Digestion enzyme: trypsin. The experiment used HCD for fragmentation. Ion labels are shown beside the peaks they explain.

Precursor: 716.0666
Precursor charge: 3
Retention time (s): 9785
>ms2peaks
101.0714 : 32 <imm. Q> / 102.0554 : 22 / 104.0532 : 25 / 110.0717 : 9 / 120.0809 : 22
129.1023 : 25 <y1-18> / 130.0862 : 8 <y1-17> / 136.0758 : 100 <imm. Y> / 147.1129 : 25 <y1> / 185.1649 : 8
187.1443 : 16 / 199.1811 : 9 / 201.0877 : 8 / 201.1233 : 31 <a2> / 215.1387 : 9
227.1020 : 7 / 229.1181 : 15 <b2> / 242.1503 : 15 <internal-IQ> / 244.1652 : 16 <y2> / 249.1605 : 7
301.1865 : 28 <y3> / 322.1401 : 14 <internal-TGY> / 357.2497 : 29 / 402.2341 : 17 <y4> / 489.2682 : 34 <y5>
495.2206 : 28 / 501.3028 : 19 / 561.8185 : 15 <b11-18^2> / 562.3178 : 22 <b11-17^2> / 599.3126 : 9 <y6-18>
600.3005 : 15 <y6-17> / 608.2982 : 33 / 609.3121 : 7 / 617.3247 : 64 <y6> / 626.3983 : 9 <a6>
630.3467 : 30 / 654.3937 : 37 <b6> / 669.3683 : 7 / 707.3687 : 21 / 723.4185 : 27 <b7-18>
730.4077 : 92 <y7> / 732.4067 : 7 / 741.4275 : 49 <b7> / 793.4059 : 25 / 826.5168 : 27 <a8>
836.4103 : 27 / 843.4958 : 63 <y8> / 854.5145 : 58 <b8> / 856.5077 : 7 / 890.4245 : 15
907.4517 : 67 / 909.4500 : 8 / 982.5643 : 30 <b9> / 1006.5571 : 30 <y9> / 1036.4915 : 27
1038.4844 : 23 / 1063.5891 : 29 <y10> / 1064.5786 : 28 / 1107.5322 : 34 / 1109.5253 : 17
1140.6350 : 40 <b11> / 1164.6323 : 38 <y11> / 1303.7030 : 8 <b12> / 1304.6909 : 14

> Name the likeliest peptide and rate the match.
#1 DLVRAVSIQTGYLIQSTGPK (prob. 99%)

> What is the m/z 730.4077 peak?
What appears at m/z 730.4077 is y7, namely the last 7 residues (IQSTGPK), charge 1+.

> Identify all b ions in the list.
b2, b6, b7, b8, b9, b11 and b12.

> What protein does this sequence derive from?
START domain-containing protein 10 (STARD10, Q9Y365), residues 160 to 179.